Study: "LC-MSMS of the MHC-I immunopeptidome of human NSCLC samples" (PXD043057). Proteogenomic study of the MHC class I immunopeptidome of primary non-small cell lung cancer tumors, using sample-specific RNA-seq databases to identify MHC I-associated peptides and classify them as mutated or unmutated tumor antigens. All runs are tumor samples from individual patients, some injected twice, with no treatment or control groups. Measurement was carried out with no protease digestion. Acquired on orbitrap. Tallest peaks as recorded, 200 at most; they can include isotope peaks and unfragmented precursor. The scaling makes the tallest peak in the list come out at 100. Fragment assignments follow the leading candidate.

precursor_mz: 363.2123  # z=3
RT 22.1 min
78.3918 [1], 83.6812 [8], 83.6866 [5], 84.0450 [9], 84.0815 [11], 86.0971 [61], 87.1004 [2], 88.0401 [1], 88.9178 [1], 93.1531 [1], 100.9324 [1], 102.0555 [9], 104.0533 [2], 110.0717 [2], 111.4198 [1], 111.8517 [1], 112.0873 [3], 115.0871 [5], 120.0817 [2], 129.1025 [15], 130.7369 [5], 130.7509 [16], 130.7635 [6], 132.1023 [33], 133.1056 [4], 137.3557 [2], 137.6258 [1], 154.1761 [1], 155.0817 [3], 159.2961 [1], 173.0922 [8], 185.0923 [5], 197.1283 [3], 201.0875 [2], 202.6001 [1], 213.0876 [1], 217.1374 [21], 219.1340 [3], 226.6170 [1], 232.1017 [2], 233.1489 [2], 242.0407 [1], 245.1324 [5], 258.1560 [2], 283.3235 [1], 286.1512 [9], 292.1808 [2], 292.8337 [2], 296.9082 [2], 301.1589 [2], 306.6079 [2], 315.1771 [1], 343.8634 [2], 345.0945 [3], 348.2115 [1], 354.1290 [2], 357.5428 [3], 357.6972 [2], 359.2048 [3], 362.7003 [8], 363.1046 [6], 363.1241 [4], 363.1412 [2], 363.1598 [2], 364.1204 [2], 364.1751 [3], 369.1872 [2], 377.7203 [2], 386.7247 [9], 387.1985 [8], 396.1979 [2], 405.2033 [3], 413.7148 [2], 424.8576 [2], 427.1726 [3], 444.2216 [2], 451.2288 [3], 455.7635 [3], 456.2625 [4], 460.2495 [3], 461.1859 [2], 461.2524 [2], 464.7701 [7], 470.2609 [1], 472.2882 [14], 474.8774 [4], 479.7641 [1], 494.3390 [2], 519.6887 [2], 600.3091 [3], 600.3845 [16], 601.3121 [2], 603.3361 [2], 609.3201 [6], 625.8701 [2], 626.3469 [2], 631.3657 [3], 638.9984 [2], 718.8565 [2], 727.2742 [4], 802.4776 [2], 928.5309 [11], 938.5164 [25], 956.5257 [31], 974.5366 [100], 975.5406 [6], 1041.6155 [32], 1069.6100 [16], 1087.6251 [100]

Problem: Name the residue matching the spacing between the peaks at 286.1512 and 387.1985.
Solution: They sit 101.0473 apart, and that matches threonine (T) (residue mass 101.0477).

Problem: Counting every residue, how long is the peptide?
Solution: Peptide length = 9 residues.

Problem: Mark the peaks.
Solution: y1 132.1023, y2 219.1340, y4 472.2882, y5 600.3845, y7 802.4776, b2 286.1512, b3 387.1985, b6(2+) 386.7247, b8 956.5257, y5-NH3(2+) 292.1808, b3-H2O 369.1872, b6-H2O(2+) 377.7203, b8-H2O 938.5164, a2 258.1560, a3 359.2048, a8 928.5309, precursor 1087.6251, immonium E-H2O 84.0450, immonium K-NH3 84.0815, immonium L/I 86.0971, immonium E 102.0555, immonium R-NH3 112.0873, immonium L/I isotope 87.1004, y1 isotope 133.1056

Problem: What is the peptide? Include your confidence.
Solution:
#1 RETTKRPSL [0.99]

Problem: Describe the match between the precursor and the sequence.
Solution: The calculated m/z equals 363.2121; accordingly, the error equals +0.5 ppm.